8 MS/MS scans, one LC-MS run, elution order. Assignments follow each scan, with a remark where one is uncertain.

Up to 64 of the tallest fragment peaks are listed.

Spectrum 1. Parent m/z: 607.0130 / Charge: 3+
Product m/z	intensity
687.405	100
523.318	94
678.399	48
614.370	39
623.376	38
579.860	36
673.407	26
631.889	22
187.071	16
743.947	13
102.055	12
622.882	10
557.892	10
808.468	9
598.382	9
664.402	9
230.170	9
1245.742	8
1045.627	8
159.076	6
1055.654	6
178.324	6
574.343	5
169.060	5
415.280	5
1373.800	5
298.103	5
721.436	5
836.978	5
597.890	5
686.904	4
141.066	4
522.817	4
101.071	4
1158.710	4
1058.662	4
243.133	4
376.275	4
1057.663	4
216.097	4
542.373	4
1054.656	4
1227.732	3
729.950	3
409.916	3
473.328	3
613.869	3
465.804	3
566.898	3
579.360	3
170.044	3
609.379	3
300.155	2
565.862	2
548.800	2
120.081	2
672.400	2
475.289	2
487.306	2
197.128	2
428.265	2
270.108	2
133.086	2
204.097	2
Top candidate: (+229.16)-K(+229.16)LETDISQIQGE (confidence 98%)
Theoretical neutral mass: 1818.0140 Da; Bonds covered: 7 of 11; Residues whose order the peaks leave open: K1-E3, Q10-E12
Peak labels: 101.071 is imm(Q) | 102.055 is imm(E) | 187.071 is y(2)-18 | 216.097 is int SQ | 230.170 is intact tag | 243.133 is int LE | 415.280 is b(3)^2 | 465.804 is b(4)^2 | 523.318 is b(5)^2 | 579.860 is b(6)^2 | 614.370 is b(7)-18^2 | 623.376 is b(7)^2 | 678.399 is b(8)-18^2 | 687.405 is b(8)^2 | 743.947 is b(9)^2 | 1045.627 is b(5) | 1158.710 is b(6) | 1227.732 is b(7)-18 | 1245.742 is b(7) | 1373.800 is b(8)

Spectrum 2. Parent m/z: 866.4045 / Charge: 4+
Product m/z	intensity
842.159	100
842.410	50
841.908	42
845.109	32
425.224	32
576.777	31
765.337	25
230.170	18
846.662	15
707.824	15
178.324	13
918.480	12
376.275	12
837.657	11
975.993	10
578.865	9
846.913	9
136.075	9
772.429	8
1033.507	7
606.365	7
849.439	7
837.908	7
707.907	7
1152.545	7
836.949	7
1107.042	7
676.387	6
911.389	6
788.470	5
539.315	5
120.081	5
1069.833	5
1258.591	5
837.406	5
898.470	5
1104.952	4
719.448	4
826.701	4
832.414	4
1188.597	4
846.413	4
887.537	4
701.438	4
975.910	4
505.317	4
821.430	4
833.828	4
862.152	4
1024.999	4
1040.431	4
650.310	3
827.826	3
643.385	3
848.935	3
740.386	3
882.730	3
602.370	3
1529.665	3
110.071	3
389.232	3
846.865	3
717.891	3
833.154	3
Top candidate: (+229.16)-FRGSGDTSNFDDYEEEEIRVS(+79.97)ITEK(+229.16) at M+1 (confidence 65%) or (+229.16)-FRGSGDTSN(+0.98)FDDY(+79.97)EEEEIRVSITEK(+229.16) (confidence 30%)
From protein: cAMP-dependent protein kinase catalytic subunit beta (Prkacb, P68181); Protein positions: 319-343
Peak labels (top candidate): 120.081 is imm(F) | 136.075 is imm(Y) | 230.170 is intact tag | 376.275 is y(1) | 425.224 is b(6)^2 | 505.317 is y(2) | 578.865 is y(8)-98^2 | 606.365 is y(3) | 643.385 is y(9)-98^2 | 701.438 is y(4)-18 | 707.907 is y(10)-98^2 | 719.448 is y(4) | 772.429 is y(11)-98^2 | 788.470 is y(5)-98 | 832.414 is b(6)-17 | 836.949 is y(12)-98^2 | 849.439 is b(6) | 887.537 is y(6)-98 | 918.480 is y(13)-98^2 | 975.993 is y(14)-98^2 | 1033.507 is y(15)-98^2 | 1107.042 is y(16)-98^2

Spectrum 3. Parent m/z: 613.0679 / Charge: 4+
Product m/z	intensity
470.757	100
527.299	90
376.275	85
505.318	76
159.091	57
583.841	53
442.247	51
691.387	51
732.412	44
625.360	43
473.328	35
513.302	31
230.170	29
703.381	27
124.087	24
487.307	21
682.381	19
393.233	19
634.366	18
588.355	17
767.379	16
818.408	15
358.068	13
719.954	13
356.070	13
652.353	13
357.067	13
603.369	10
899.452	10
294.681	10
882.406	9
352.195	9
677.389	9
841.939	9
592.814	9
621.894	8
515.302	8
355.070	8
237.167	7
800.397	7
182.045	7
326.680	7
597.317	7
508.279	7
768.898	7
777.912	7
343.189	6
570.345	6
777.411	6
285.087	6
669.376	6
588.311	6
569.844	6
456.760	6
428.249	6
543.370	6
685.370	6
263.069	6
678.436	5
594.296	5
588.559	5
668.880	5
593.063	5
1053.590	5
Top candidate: not identified

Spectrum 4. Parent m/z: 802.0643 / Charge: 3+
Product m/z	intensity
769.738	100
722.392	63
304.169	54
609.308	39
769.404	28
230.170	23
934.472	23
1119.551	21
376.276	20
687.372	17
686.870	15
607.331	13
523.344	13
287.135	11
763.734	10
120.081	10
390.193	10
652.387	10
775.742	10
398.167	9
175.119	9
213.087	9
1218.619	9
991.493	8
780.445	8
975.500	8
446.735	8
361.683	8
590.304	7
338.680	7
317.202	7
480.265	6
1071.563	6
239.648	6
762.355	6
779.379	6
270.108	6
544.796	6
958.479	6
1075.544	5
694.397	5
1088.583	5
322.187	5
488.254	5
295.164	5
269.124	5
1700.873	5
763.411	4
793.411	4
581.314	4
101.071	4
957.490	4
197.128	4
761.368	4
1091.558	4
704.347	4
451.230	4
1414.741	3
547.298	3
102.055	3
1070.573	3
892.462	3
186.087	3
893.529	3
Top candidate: (+229.16)-SYELPDGQVIT(+79.97)IGN(+0.98)ERFR (confidence 90%)
Theoretical neutral mass: 2403.1674 Da; Bonds covered: 15 of 17; Residues whose order the peaks leave open: P5-D6, I10-T11
Peak labels: 101.071 is imm(Q) | 102.055 is imm(E) | 120.081 is imm(F) | 175.119 is y(1) | 186.087 is int GQ | 213.087 is int PD | 230.170 is intact tag | 239.648 is y(3)^2 | 270.108 is int PDG | 295.164 is y(4)-18^2 | 304.169 is y(4)^2 | 317.202 is b(1) | 322.187 is y(2) | 361.683 is y(5)^2 | 390.193 is y(6)^2 | 398.167 is int PDGQ | 446.735 is y(7)^2 | 480.265 is b(2) | 488.254 is y(8)-98^2 | 544.796 is y(9)-98^2 | 581.314 is a(3) | 590.304 is y(4)-17 | 607.331 is y(4) | 609.308 is b(3) | 686.870 is y(12)-98^2 | 687.372 is y(12)-98^2 isotope | 694.397 is a(4) | 704.347 is y(5)-18 | 722.392 is b(4) | 761.368 is y(6)-18 | 762.355 is y(6)-17 | 769.404 is p-98^3 | 779.379 is y(6) | 892.462 is y(7) | 934.472 is b(6) | 975.500 is y(8)-98 | 991.493 is b(7) | 1088.583 is y(9)-98 | 1091.558 is a(8) | 1119.551 is b(8) | 1218.619 is b(9) | 1414.741 is b(11)-98

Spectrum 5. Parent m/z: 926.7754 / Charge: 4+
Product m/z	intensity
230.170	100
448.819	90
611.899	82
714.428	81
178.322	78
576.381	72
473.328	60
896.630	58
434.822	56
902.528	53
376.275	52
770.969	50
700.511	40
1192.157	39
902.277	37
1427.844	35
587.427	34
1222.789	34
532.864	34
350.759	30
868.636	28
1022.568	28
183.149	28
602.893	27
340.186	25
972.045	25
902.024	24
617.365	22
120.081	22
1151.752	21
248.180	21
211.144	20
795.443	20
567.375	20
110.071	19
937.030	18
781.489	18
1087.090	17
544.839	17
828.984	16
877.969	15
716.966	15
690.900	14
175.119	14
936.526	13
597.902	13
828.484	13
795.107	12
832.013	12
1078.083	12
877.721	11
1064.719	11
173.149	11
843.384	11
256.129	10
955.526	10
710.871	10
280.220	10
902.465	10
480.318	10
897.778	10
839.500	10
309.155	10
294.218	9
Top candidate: (+229.16)-K(+229.16)LPVPASAPLETAS(+79.97)FDLPIEQ(+0.98)K(+229.16)EPK(+229.16) at M+1 (confidence 90%)
Theoretical neutral mass: 3702.0708 Da; Bonds covered: 17 of 24; From protein: Cardiomyopathy-associated protein 5 (Cmya5, Q70KF4); Protein positions: 1742-1766; Residues whose order the peaks leave open: P3-V4, P5-A6, P9-L10, A13-S14, P18-E20, K22-E23
Peak labels: 120.081 is imm(F) | 183.149 is int LP-28 | 211.144 is int LP | 230.170 is intact tag | 256.129 is int PAS | 294.218 is b(1)^2 | 340.186 is int PLE | 350.759 is b(2)^2 | 376.275 is y(1) | 448.819 is b(4)^2 | 473.328 is y(2) | 480.318 is y(4)^2 | 532.864 is b(6)^2 | 544.839 is y(5)^2 | 567.375 is b(7)-18^2 | 576.381 is b(7)^2 | 587.427 is b(1) | 602.893 is b(8)-18^2 | 611.899 is b(8)^2 | 700.511 is b(2) | 714.428 is y(8)^2 | 716.966 is b(10)^2 | 770.969 is y(9)^2 | 781.489 is b(11)^2 | 828.484 is y(10)^2 | 828.984 is y(10)^2 isotope | 832.013 is b(12)^2 | 868.636 is a(4) | 896.630 is b(4) | 902.024 is y(11)^2 | 902.528 is y(11)^2 isotope | 936.526 is y(12)-98^2 | 937.030 is y(12)-98^2 isotope | 955.526 is int PIEQ(+0.98)K(+229.16)E | 972.045 is y(13)-98^2 | 1022.568 is y(14)-98^2 | 1064.719 is b(6) | 1087.090 is y(15)-98^2 | 1151.752 is b(7) | 1192.157 is y(17)-98^2 | 1222.789 is b(8) | 1427.844 is y(8)

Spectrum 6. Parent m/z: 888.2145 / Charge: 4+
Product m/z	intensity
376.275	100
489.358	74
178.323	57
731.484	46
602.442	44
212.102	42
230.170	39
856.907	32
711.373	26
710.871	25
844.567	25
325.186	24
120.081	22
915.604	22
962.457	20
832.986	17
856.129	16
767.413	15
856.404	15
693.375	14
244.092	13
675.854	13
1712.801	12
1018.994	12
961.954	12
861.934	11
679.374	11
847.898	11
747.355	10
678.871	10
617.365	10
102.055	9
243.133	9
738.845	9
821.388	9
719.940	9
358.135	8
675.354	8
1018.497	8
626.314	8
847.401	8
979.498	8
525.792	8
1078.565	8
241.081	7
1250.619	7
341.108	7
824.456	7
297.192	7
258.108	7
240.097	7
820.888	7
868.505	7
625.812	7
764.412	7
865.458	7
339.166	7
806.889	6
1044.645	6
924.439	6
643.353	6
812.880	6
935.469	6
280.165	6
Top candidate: YGK(+229.16)DATNVGDEGGFAPNILENNEALELLK(+229.16) (confidence 99%)
Theoretical neutral mass: 3548.8404 Da; Bonds covered: 18 of 28; From protein: Beta-enolase (Eno3, P21550); Protein positions: 200-228; Residues whose order the peaks leave open: Y1-D4, G9-D10, E11-G13, P16-N17, L19-N22
Peak labels: 102.055 is imm(E) | 120.081 is imm(F) | 212.102 is int PN | 230.170 is intact tag | 243.133 is int LE | 244.092 is int EN | 325.186 is int PNI | 358.135 is int ENN | 376.275 is y(1) | 489.358 is y(2) | 602.442 is y(3) | 625.812 is b(10)^2 | 626.314 is b(10)^2 isotope | 693.375 is b(4) | 731.484 is y(4) | 738.845 is b(13)-17^2 | 747.355 is b(13)^2 | 764.412 is b(5) | 820.888 is b(14)^2 | 821.388 is b(14)^2 isotope | 844.567 is y(5) | 847.401 is b(15)-18^2 | 847.898 is b(15)-17^2 | 856.404 is b(15)^2 | 865.458 is b(6) | 915.604 is y(6) | 961.954 is b(17)^2 | 962.457 is b(17)^2 isotope | 979.498 is b(7) | 1018.497 is b(18)^2 | 1018.994 is b(18)^2 isotope | 1044.645 is y(7) | 1078.565 is b(8) | 1250.619 is b(10)

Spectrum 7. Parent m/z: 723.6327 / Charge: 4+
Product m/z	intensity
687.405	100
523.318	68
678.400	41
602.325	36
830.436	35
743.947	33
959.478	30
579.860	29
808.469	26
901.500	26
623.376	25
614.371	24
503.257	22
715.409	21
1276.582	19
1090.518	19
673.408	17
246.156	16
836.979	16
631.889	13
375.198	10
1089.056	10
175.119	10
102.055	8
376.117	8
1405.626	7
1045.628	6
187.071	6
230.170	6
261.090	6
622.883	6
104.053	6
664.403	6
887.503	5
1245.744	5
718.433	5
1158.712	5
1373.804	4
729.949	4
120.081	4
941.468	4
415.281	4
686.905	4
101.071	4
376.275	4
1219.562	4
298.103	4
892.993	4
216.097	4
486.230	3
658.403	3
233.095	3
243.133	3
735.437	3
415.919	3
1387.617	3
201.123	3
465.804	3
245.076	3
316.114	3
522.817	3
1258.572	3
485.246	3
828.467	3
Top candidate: (+229.16)-K(+229.16)LETDISQIQ(+0.98)GEMEDIVQEAR (confidence 99%)
Theoretical neutral mass: 2890.4999 Da; Bonds covered: 18 of 20; Residues whose order the peaks leave open: K1-E3
Peak labels: 101.071 is imm(Q) | 102.055 is imm(E) | 104.053 is imm(M) | 175.119 is y(1) | 187.071 is int Q(+0.98)G | 201.123 is int IS | 216.097 is int SQ | 230.170 is intact tag | 233.095 is int EM-28 | 243.133 is int LE | 245.076 is int ED | 246.156 is y(2) | 261.090 is int EM | 298.103 is int Q(+0.98)GE-18 | 316.114 is int Q(+0.98)GE | 375.198 is y(3) | 376.117 is int MED | 415.281 is b(3)^2 | 465.804 is b(4)^2 | 485.246 is y(4)-18 | 486.230 is y(4)-17 | 503.257 is y(4) | 523.318 is b(5)^2 | 579.860 is b(6)^2 | 602.325 is y(5) | 614.371 is b(7)-18^2 | 623.376 is b(7)^2 | 678.400 is b(8)-18^2 | 687.405 is b(8)^2 | 715.409 is y(6) | 735.437 is b(9)-17^2 | 743.947 is b(9)^2 | 808.469 is b(10)^2 | 828.467 is b(11)-17^2 | 830.436 is y(7) | 836.979 is b(11)^2 | 892.993 is b(12)-17^2 | 901.500 is b(12)^2 | 941.468 is y(8)-18 | 959.478 is y(8) | 1045.628 is b(5) | 1089.056 is b(15)^2 | 1090.518 is y(9) | 1158.712 is b(6) | 1219.562 is y(10) | 1245.744 is b(7) | 1258.572 is y(11)-18 | 1276.582 is y(11) | 1373.804 is b(8) | 1387.617 is y(12)-18 | 1405.626 is y(12)

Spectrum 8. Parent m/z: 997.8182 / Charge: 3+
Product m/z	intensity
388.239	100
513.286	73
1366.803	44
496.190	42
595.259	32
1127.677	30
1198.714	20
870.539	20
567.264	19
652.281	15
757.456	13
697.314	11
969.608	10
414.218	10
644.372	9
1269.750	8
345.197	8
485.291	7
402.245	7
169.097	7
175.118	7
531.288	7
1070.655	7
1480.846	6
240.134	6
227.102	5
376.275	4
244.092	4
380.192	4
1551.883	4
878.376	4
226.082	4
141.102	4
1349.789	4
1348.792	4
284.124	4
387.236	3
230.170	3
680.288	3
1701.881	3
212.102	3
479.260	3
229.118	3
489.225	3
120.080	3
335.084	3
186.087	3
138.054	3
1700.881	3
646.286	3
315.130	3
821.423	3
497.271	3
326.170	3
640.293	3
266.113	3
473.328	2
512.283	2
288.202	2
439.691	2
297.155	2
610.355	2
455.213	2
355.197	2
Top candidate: (+229.16)-DC(+47.98)VGPEVENAC(+45.99)ANPAAGTVILLENLR (confidence 90%)
Theoretical neutral mass: 2990.4350 Da; Bonds covered: 21 of 25; From protein: Phosphoglycerate kinase 1 (Pgk1, P09411); Protein positions: 98-123; Residues whose order the peaks leave open: P5-E6, V7-A10
Peak labels: 141.102 is int PA-28 | 169.097 is int PA | 175.118 is y(1) | 186.087 is int NA | 212.102 is int NP | 226.082 is int EN-18 | 227.102 is int PE | 229.118 is int EV | 230.170 is intact tag | 240.134 is int PAA | 244.092 is int EN | 266.113 is int GPE-18 | 284.124 is int GPE | 288.202 is y(2) | 297.155 is int PAAG | 315.130 is int ENA | 326.170 is int PEV | 335.084 is int NAC(+45.99) | 345.197 is b(1) | 402.245 is y(3) | 455.213 is int PEVE | 496.190 is b(2) | 497.271 is int PAAGTV | 531.288 is y(4) | 567.264 is a(3) | 595.259 is b(3) | 640.293 is int PEVENA | 644.372 is y(5) | 652.281 is b(4) | 757.456 is y(6) | 870.539 is y(7) | 878.376 is b(6) | 969.608 is y(8) | 1070.655 is y(9) | 1127.677 is y(10) | 1198.714 is y(11) | 1269.750 is y(12) | 1348.792 is y(13)-18 | 1349.789 is y(13)-18 isotope | 1366.803 is y(13) | 1480.846 is y(14) | 1551.883 is y(15) | 1700.881 is y(16) | 1701.881 is y(16) isotope

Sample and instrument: Sample source (organism): Mus musculus. Tissue proteins extracted, trypsin digested, TMT 10-plex labeled and pooled; acetyl-lysine immunoaffinity enrichment, then TiO2 phosphopeptide enrichment of flow-through; 2D nanoLC-MS/MS on Dionex UltiMate 3000 with Orbitrap Fusion Lumos, MS2 quantification. Experimental condition: strain: C57BL/6J; material: quadriceps muscle; extract: TiO2 phosphopeptide enrichment (acetyl-lysine flow-through); sex: female; mixed groups: young, aged, aged + Corylin, pooled reference. Digestion was done with trypsin. Tandem mass spectra were obtained on Orbitrap Fusion Lumos.